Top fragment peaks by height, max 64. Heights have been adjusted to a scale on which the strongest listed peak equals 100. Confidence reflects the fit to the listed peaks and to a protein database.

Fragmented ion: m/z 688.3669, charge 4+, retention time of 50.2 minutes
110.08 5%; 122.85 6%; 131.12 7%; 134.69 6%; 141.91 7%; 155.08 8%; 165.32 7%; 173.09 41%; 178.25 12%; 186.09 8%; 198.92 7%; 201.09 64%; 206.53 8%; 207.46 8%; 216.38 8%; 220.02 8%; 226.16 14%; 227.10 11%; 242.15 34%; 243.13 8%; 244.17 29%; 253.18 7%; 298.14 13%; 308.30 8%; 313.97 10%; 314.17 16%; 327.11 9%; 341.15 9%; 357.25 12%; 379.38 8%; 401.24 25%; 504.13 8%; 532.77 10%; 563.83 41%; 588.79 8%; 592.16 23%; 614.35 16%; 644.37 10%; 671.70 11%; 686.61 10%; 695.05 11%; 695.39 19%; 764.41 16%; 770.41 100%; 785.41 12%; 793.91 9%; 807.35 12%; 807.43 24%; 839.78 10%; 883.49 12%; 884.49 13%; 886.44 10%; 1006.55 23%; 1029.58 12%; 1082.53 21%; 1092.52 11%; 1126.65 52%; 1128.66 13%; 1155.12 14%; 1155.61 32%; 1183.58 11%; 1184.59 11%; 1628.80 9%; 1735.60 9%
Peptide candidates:
1. AELQPEAPKTVETETPATDKVASLPK (0.90)
Chemical formula: C120H200N30O43
Calculated monoisotopic mass: 2749.4386 Da
Cleavages seen: 11 of 25
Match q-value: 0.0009
Measured neutral mass: 2749.438 Da
Stretches of unproven order: A1-E2, P5-E6, P8-V11, E12-E14, A17-S23, P25-K26
Peaks accounted for:
y2	244.17
y3	357.25
y10	1029.58
y11	1126.65
y11 2+	563.83
y12 2+	614.35
y15 2+	793.91
y19 2+	1006.55
y20 3+	695.05
y22 2+	1155.12
y22 3+	770.41
b2	201.09
b3	314.17
y2-H2O	226.16
y15-NH3 2+	785.41
a2	173.09
int. PE	227.10
int. LQ	242.15
int. EL	243.13
int. PEA	298.14
y20 3+ isotope	695.39
y22 2+ isotope	1155.61

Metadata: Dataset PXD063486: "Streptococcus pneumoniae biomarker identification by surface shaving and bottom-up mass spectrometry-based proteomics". Derived from Streptococcus pneumoniae. Surface proteomics of 11 genetically diverse clinical Streptococcus pneumoniae strains, selected by pan-genome analysis, to find species-specific protein and peptide biomarkers for diagnostics and treatment targets. Each strain was surface-shaved with trypsin in three biological replicates and analysed by label-free LC-MS/MS. Conditions of this sample: strain: CCUG 17113; material: intact cells (surface-shaved peptides); medium: Columbia agar with 5% horse blood; time: 18 h (stationary phase); extract: trypsin surface shaving; method: Orbitrap Fusion Lumos, DDA. The digesting enzyme was trypsin.